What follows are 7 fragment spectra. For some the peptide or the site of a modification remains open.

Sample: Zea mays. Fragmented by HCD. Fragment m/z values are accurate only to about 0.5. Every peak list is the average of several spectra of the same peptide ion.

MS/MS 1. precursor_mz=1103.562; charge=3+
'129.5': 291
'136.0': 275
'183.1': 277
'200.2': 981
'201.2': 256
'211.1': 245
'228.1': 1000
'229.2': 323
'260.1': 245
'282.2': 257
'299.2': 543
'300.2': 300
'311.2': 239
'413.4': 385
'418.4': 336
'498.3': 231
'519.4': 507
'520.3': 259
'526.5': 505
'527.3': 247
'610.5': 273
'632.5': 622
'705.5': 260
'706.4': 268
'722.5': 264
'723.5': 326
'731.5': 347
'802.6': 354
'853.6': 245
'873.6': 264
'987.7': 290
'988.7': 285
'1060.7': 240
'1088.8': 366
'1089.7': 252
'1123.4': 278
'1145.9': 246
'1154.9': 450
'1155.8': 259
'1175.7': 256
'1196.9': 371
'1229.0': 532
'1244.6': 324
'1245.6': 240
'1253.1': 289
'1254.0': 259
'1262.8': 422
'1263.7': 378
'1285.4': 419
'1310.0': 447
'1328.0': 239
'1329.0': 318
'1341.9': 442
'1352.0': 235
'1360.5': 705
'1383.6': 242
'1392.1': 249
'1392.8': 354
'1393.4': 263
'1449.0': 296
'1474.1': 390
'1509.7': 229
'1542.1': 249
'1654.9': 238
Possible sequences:
1) NLANLTLIM(+15.99)GN(+0.98)RDVIDEM(+15.99)SSTNAAVLTSALK	toss-up
2) NLANLTLIM(+15.99)GNRDVIDEM(+15.99)SSTN(+0.98)AAVLTSALK	toss-up
The fragments leave the site open.
Annotated peaks (best match):
'129.5': 291 "unknown"
'136.0': 275 "unknown"
'183.1': 277 "unknown"
'200.2': 981 "a(2)+"
'201.2': 256 "unknown"
'211.1': 245 "b(2)-NH3+"
'228.1': 1000 "b(2)+"
'229.2': 323 "unknown"
'260.1': 245 "y(2)+ or y(5)++"
'282.2': 257 "b(3)-NH3+"
'299.2': 543 "b(3)+"
'300.2': 300 "unknown"
'311.2': 239 "unknown"
'413.4': 385 "b(4)+"
'418.4': 336 "y(4)+"
'498.3': 231 "a(5)+"
'519.4': 507 "y(5)+"
'520.3': 259 "unknown"
'526.5': 505 "b(5)+"
'527.3': 247 "unknown"
'610.5': 273 "b(6)-NH3+"
'632.5': 622 "y(6)+"
'705.5': 260 "y(14)++"
'706.4': 268 "unknown"
'722.5': 264 "b(7)-H2O+ or b(13)++"
'723.5': 326 "b(7)-NH3+"
'731.5': 347 "y(7)+"
'802.6': 354 "y(8)+"
'853.6': 245 "b(8)+"
'873.6': 264 "y(9)+"
'987.7': 290 "y(10)+"
'988.7': 285 "unknown"
'1060.7': 240 "unknown"
'1088.8': 366 "y(11)+"
'1089.7': 252 "y(11)+ iso1"
'1123.4': 278 "unknown"
'1145.9': 246 "unknown"
'1154.9': 450 "y(22)++"
'1155.8': 259 "unknown"
'1175.7': 256 "y(12)+"
'1196.9': 371 "unknown"
'1229.0': 532 "y(23)++"
'1244.6': 324 "unknown"
'1245.6': 240 "unknown"
'1253.1': 289 "unknown"
'1254.0': 259 "unknown"
'1262.8': 422 "y(13)+"
'1263.7': 378 "y(13)+ iso1"
'1285.4': 419 "y(24)++"
'1310.0': 447 "unknown"
'1328.0': 239 "unknown"
'1329.0': 318 "unknown"
'1341.9': 442 "y(25)++"
'1352.0': 235 "unknown"
'1360.5': 705 "unknown"
'1383.6': 242 "unknown"
'1392.1': 249 "y(26)++"
'1392.8': 354 "unknown"
'1393.4': 263 "unknown"
'1449.0': 296 "y(27)++"
'1474.1': 390 "unknown"
'1509.7': 229 "unknown"
'1542.1': 249 "unknown"
'1654.9': 238 "unknown"

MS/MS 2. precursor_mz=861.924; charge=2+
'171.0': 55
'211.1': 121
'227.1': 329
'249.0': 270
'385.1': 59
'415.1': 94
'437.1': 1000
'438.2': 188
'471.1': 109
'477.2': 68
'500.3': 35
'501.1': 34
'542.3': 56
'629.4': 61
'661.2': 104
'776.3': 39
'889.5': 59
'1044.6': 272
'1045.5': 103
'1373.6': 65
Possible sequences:
1) M(+15.99)TTDDVFLSFLPLAH	very likely
Annotated peaks:
'171.0': 55 "unknown"
'211.1': 121 "unknown"
'227.1': 329 "y(2)+"
'249.0': 270 "b(2)+"
'385.1': 59 "unknown"
'415.1': 94 "unknown"
'437.1': 1000 "y(4)+"
'438.2': 188 "y(4)+ iso1"
'471.1': 109 "unknown"
'477.2': 68 "unknown"
'500.3': 35 "unknown"
'501.1': 34 "unknown"
'542.3': 56 "unknown"
'629.4': 61 "unknown"
'661.2': 104 "b(6)-H2O+"
'776.3': 39 "unknown"
'889.5': 59 "unknown"
'1044.6': 272 "y(9)+"
'1045.5': 103 "y(9)+ iso1"
'1373.6': 65 "y(12)+"

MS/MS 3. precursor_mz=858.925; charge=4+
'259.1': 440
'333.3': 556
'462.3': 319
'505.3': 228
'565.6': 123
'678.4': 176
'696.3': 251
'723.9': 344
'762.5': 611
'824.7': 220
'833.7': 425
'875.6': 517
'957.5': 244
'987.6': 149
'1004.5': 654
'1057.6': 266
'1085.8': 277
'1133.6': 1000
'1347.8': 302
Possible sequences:
1) M(+15.99)EEVAGPLYLRPQHGVEYTIEELNSVEWK	very likely
Annotated peaks:
'259.1': 440 "b(2)-H2O+"
'333.3': 556 "y(2)+"
'462.3': 319 "y(3)+"
'505.3': 228 "b(4)+"
'565.6': 123 "unknown"
'678.4': 176 "unknown"
'696.3': 251 "b(18)+++"
'723.9': 344 "unknown"
'762.5': 611 "y(6)+"
'824.7': 220 "unknown"
'833.7': 425 "unknown"
'875.6': 517 "y(7)+"
'957.5': 244 "unknown"
'987.6': 149 "y(8)-NH3+"
'1004.5': 654 "y(8)+"
'1057.6': 266 "unknown"
'1085.8': 277 "b(19)-NH3++"
'1133.6': 1000 "y(9)+"
'1347.8': 302 "y(11)+"

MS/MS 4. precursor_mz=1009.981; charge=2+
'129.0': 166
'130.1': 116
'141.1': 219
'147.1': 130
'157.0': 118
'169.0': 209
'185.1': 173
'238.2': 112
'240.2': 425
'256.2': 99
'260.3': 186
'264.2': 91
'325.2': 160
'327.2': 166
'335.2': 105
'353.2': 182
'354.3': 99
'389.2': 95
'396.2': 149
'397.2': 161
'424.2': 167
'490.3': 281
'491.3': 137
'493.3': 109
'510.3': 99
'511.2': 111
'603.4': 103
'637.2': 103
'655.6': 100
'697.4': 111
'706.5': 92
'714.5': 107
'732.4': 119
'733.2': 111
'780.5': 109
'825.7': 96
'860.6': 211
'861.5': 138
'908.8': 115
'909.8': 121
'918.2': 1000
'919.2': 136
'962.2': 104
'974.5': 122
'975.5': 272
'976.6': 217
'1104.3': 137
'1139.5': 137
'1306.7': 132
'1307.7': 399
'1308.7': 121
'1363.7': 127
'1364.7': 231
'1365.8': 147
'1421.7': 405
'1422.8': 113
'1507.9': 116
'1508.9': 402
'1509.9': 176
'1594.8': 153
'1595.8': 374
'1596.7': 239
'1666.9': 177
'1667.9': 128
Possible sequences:
1) PSPAASSGGPAYDEQ(+0.98)ITELK	near certain
Annotated peaks:
'129.0': 166 "unknown"
'130.1': 116 "unknown"
'141.1': 219 "unknown"
'147.1': 130 "y(1)+"
'157.0': 118 "a(2)+"
'169.0': 209 "unknown"
'185.1': 173 "b(2)+"
'238.2': 112 "unknown"
'240.2': 425 "unknown"
'256.2': 99 "unknown"
'260.3': 186 "y(2)+"
'264.2': 91 "b(3)-H2O+"
'325.2': 160 "a(4)+"
'327.2': 166 "unknown"
'335.2': 105 "b(4)-H2O+"
'353.2': 182 "b(4)+"
'354.3': 99 "unknown"
'389.2': 95 "y(3)+"
'396.2': 149 "a(5)+"
'397.2': 161 "unknown"
'424.2': 167 "b(5)+"
'490.3': 281 "y(4)+"
'491.3': 137 "unknown"
'493.3': 109 "b(6)-H2O+"
'510.3': 99 "unknown"
'511.2': 111 "b(6)+"
'603.4': 103 "y(5)+"
'637.2': 103 "unknown"
'655.6': 100 "unknown"
'697.4': 111 "unknown"
'706.5': 92 "unknown"
'714.5': 107 "y(6)-H2O+"
'732.4': 119 "y(6)+"
'733.2': 111 "unknown"
'780.5': 109 "unknown"
'825.7': 96 "unknown"
'860.6': 211 "y(17)-H2O++"
'861.5': 138 "y(7)+"
'908.8': 115 "unknown"
'909.8': 121 "unknown"
'918.2': 1000 "y(18)++"
'919.2': 136 "unknown"
'962.2': 104 "unknown"
'974.5': 122 "unknown"
'975.5': 272 "unknown"
'976.6': 217 "y(8)+"
'1104.3': 137 "unknown"
'1139.5': 137 "y(9)+"
'1306.7': 132 "unknown"
'1307.7': 399 "y(11)+"
'1308.7': 121 "y(11)+ iso1"
'1363.7': 127 "unknown"
'1364.7': 231 "y(12)+"
'1365.8': 147 "y(12)+ iso1"
'1421.7': 405 "y(13)+"
'1422.8': 113 "y(13)+ iso1"
'1507.9': 116 "unknown"
'1508.9': 402 "y(14)+"
'1509.9': 176 "y(14)+ iso1"
'1594.8': 153 "unknown"
'1595.8': 374 "y(15)+"
'1596.7': 239 "y(15)+ iso1"
'1666.9': 177 "y(16)+"
'1667.9': 128 "y(16)+ iso1"

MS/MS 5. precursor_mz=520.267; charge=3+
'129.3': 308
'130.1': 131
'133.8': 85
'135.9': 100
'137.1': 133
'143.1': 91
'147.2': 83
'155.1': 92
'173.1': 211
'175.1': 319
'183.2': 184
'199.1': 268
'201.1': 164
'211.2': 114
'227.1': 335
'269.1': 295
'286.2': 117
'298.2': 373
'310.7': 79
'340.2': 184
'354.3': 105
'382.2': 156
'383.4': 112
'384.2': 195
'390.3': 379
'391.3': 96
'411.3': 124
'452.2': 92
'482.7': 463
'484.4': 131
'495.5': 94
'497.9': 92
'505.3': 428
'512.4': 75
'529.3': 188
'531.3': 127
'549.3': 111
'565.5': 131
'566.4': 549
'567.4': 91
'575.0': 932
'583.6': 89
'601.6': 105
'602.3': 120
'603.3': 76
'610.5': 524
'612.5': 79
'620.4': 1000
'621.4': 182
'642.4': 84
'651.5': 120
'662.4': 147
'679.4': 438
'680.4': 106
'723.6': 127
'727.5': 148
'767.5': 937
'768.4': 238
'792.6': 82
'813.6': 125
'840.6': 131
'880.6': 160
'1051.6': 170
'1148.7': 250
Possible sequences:
1) LPEAPGNLFDDSKR	near certain
Annotated peaks:
'129.3': 308 "unknown"
'130.1': 131 "unknown"
'133.8': 85 "unknown"
'135.9': 100 "unknown"
'137.1': 133 "unknown"
'143.1': 91 "unknown"
'147.2': 83 "unknown"
'155.1': 92 "unknown"
'173.1': 211 "unknown"
'175.1': 319 "y(1)+"
'183.2': 184 "a(2)+"
'199.1': 268 "unknown"
'201.1': 164 "unknown"
'211.2': 114 "b(2)+"
'227.1': 335 "unknown"
'269.1': 295 "unknown"
'286.2': 117 "y(2)-NH3+"
'298.2': 373 "unknown"
'310.7': 79 "y(5)++"
'340.2': 184 "b(3)+"
'354.3': 105 "unknown"
'382.2': 156 "unknown"
'383.4': 112 "unknown"
'384.2': 195 "unknown"
'390.3': 379 "y(3)+"
'391.3': 96 "y(3)+ iso1"
'411.3': 124 "b(4)+"
'452.2': 92 "unknown"
'482.7': 463 "y(13)+++"
'484.4': 131 "unknown"
'495.5': 94 "unknown"
'497.9': 92 "y(8)++"
'505.3': 428 "y(4)+"
'512.4': 75 "unknown"
'529.3': 188 "unknown"
'531.3': 127 "unknown"
'549.3': 111 "unknown"
'565.5': 131 "unknown"
'566.4': 549 "unknown"
'567.4': 91 "unknown"
'575.0': 932 "y(10)++"
'583.6': 89 "unknown"
'601.6': 105 "unknown"
'602.3': 120 "y(5)-H2O+"
'603.3': 76 "unknown"
'610.5': 524 "y(11)++"
'612.5': 79 "unknown"
'620.4': 1000 "y(5)+"
'621.4': 182 "y(5)+ iso1"
'642.4': 84 "unknown"
'651.5': 120 "unknown"
'662.4': 147 "unknown"
'679.4': 438 "b(7)+"
'680.4': 106 "b(7)+ iso1"
'723.6': 127 "y(13)++"
'727.5': 148 "unknown"
'767.5': 937 "y(6)+"
'768.4': 238 "y(6)+ iso1"
'792.6': 82 "b(8)+"
'813.6': 125 "unknown"
'840.6': 131 "unknown"
'880.6': 160 "y(7)+"
'1051.6': 170 "y(9)+"
'1148.7': 250 "y(10)+"

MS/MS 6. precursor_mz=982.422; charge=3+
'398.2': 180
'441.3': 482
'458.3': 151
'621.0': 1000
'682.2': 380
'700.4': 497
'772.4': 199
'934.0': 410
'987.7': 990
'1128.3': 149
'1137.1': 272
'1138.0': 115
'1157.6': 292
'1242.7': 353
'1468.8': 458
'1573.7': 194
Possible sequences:
1) NNSVEEEGIGAGDNDSDSSSPLAHSDVDK	toss-up
Annotated peaks:
'398.2': 180 "b(4)-NH3+"
'441.3': 482 "unknown"
'458.3': 151 "y(4)-H2O+"
'621.0': 1000 "unknown"
'682.2': 380 "unknown"
'700.4': 497 "y(6)+"
'772.4': 199 "unknown"
'934.0': 410 "unknown"
'987.7': 990 "y(20)++"
'1128.3': 149 "y(23)-H2O++"
'1137.1': 272 "y(23)++"
'1138.0': 115 "unknown"
'1157.6': 292 "b(12)+"
'1242.7': 353 "y(12)+"
'1468.8': 458 "unknown"
'1573.7': 194 "unknown"

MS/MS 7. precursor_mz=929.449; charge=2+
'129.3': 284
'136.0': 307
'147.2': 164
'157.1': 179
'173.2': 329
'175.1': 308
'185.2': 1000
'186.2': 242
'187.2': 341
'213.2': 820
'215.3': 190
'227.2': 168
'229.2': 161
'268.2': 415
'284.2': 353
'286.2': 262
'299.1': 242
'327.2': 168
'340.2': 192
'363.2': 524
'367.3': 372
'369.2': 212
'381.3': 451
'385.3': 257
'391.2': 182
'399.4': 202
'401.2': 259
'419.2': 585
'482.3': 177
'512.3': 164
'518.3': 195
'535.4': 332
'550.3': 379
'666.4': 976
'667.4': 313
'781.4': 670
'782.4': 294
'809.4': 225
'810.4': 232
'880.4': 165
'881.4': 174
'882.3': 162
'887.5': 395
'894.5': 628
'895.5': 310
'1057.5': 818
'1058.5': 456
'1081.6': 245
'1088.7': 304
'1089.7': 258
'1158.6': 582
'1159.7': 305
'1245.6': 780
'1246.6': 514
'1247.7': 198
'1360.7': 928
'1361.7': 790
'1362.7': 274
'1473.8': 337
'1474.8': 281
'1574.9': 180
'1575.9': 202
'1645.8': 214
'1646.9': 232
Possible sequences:
1) LVATLDSTYLDMGDSTR	near certain
Annotated peaks:
'129.3': 284 "unknown"
'136.0': 307 "imm Y"
'147.2': 164 "unknown"
'157.1': 179 "unknown"
'173.2': 329 "unknown"
'175.1': 308 "y(1)+"
'185.2': 1000 "a(2)+"
'186.2': 242 "unknown"
'187.2': 341 "unknown"
'213.2': 820 "b(2)+"
'215.3': 190 "unknown"
'227.2': 168 "unknown"
'229.2': 161 "unknown"
'268.2': 415 "unknown"
'284.2': 353 "b(3)+"
'286.2': 262 "unknown"
'299.1': 242 "unknown"
'327.2': 168 "unknown"
'340.2': 192 "unknown"
'363.2': 524 "y(3)+"
'367.3': 372 "b(4)-H2O+"
'369.2': 212 "unknown"
'381.3': 451 "unknown"
'385.3': 257 "b(4)+"
'391.2': 182 "unknown"
'399.4': 202 "unknown"
'401.2': 259 "unknown"
'419.2': 585 "unknown"
'482.3': 177 "unknown"
'512.3': 164 "unknown"
'518.3': 195 "y(5)-NH3+"
'535.4': 332 "y(5)+"
'550.3': 379 "unknown"
'666.4': 976 "y(6)+"
'667.4': 313 "y(6)+ iso1"
'781.4': 670 "y(7)+"
'782.4': 294 "y(7)+ iso1"
'809.4': 225 "unknown"
'810.4': 232 "unknown"
'880.4': 165 "unknown"
'881.4': 174 "unknown"
'882.3': 162 "unknown"
'887.5': 395 "unknown"
'894.5': 628 "y(8)+"
'895.5': 310 "y(8)+ iso1"
'1057.5': 818 "y(9)+"
'1058.5': 456 "y(9)+ iso1"
'1081.6': 245 "unknown"
'1088.7': 304 "unknown"
'1089.7': 258 "unknown"
'1158.6': 582 "y(10)+"
'1159.7': 305 "y(10)+ iso1"
'1245.6': 780 "y(11)+"
'1246.6': 514 "y(11)+ iso1"
'1247.7': 198 "unknown"
'1360.7': 928 "y(12)+"
'1361.7': 790 "y(12)+ iso1"
'1362.7': 274 "unknown"
'1473.8': 337 "y(13)+"
'1474.8': 281 "y(13)+ iso1"
'1574.9': 180 "y(14)+"
'1575.9': 202 "y(14)+ iso1"
'1645.8': 214 "y(15)+"
'1646.9': 232 "y(15)+ iso1"